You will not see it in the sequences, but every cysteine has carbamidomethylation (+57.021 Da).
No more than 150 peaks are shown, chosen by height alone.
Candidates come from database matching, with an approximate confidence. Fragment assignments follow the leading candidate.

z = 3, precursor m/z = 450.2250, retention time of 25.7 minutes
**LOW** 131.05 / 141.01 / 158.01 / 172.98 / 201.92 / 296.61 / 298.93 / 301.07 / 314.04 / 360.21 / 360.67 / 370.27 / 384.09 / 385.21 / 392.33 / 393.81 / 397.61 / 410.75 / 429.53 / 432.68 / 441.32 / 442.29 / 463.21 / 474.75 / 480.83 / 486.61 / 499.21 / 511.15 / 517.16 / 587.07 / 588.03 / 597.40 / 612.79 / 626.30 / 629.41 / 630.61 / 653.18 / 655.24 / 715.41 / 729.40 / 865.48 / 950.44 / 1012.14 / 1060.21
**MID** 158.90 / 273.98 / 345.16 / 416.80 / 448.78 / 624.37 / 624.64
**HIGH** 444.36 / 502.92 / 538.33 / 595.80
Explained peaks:
  360.21 y_6^2+
  502.92 y_9^2+
  538.33 y_10^2+
  595.80 y_11^2+
  624.64 y_12^2+
  158.90 b_2
  273.98 b_3
  345.16 b_4
  517.16 b_6
  384.09 b_5-H2O
  131.05 a_2
  416.80 y_7^2+ or y_12^3+
  444.36 precursor-H2O^3+
Possible peptides:
#1 TGDAGDLGETTRR	99%
Modified residues: none | Elemental formula: C52H89N19O23 | Calculated mass: 1347.6379 Da | Precursor mass error: +11.3 ppm | Intensity explained: 76% | Bonds covered: 6 of 12 | Source protein: Electron transfer flavoprotein (dnm_006980, A0A975BGC6) | Location: 171-183 | Taxon: Desulfonema magnum | Order not shown by the fragments: G5-D6, G8-R13

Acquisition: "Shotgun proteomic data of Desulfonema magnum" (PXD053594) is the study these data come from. The sample derives from Desulfonema magnum str. Montpellier. The digest was prepared with trypsin. Tandem mass spectra were obtained on Bruker Daltonics amaZon series. Expect fragment mass errors of up to 0.5 m/z.